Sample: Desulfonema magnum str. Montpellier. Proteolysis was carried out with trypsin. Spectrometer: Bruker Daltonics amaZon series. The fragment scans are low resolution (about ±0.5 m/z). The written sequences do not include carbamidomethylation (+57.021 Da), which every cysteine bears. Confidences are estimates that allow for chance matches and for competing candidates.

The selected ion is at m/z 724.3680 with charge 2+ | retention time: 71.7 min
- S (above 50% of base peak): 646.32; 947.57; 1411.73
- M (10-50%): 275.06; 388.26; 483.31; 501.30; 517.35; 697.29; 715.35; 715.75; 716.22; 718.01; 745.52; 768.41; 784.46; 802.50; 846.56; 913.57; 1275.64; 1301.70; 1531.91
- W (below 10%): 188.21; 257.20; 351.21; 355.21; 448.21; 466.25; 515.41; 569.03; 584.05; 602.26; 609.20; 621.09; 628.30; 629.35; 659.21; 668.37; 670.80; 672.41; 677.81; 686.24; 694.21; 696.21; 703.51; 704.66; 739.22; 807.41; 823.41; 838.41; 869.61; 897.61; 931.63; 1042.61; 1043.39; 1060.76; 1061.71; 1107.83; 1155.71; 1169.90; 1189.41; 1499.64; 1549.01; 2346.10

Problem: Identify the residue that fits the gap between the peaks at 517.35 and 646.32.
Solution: A difference of 128.97 is observed; it matches glutamate (E), residue mass 129.04.

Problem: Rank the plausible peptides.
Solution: ATTNLTTVEELQK - 99%

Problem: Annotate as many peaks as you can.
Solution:
275.06 y2
517.35 y4
646.32 y5
745.52 y6
846.56 y7
947.57 y8
1275.64 y11
501.30 b5
602.26 b6
703.51 b7
802.50 b8
931.63 b9
1301.70 b12
628.30 y5-H2O
483.31 b5-H2O
686.24 b7-NH3
784.46 b8-H2O
913.57 b9-H2O
1155.71 b11-H2O
388.26 b4 or y3
715.75 precursor-H2O^2

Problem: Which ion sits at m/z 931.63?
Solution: For m/z 931.63, the assignment is b9: the first 9 residues (ATTNLTTVE), charge 1+.

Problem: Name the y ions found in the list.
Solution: y2, y4, y5, y6, y7, y8 and y11.

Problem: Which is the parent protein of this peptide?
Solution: Thioredoxin family protein (dnm_065550, A0A975GR18), residues 2 to 14.

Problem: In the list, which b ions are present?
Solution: b5, b6, b7, b8, b9 and b12.